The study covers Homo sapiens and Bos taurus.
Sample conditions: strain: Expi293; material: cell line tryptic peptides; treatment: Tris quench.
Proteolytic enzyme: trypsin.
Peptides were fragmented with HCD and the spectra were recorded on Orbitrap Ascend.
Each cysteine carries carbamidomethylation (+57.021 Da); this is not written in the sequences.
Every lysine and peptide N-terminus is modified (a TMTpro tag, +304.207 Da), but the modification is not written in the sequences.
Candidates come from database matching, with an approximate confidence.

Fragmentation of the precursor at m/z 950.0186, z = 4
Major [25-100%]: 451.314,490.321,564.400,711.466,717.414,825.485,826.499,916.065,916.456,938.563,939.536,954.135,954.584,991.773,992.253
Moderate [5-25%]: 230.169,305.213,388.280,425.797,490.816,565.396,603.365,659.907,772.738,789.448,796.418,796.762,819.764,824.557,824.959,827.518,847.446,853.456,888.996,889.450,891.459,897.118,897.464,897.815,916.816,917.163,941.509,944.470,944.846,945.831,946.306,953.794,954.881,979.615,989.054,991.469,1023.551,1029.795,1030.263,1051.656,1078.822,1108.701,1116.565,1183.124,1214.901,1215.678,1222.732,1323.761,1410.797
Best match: KIEPELDGSAQVTSHDASTNGLINFIK
Chance of being right: 0.98
Elemental formula: C149[13C]21H277N37[15N]6O53
Monoisotopic mass: 3796.0829 Da
Explained intensity: 36%
Source protein: Glucose-6-phosphate isomerase (GPI, P06744)
Location: 524-550
Species: Homo sapiens
Neutral mass: 3796.045 Da
What each peak is: [(305.213, "intact tag"), (425.797, "b2^2+"), (451.314, "y1"), (490.321, "b3^2+"), (564.400, "y2"), (603.365, "b5^2+"), (659.907, "b6^2+"), (711.466, "y3"), (717.414, "b7^2+"), (772.738, "b16^3+"), (789.448, "b9^2+"), (796.418, "b17^3+"), (824.959, "b10^2+"), (888.996, "b11^2+"), (897.118, "b20^3+"), (979.615, "b3"), (989.054, "b13^2+"), (1023.551, "b14-H2O^2+"), (1051.656, "y6"), (1108.701, "y7"), (1222.732, "y8"), (1323.761, "y9"), (1410.797, "y10")]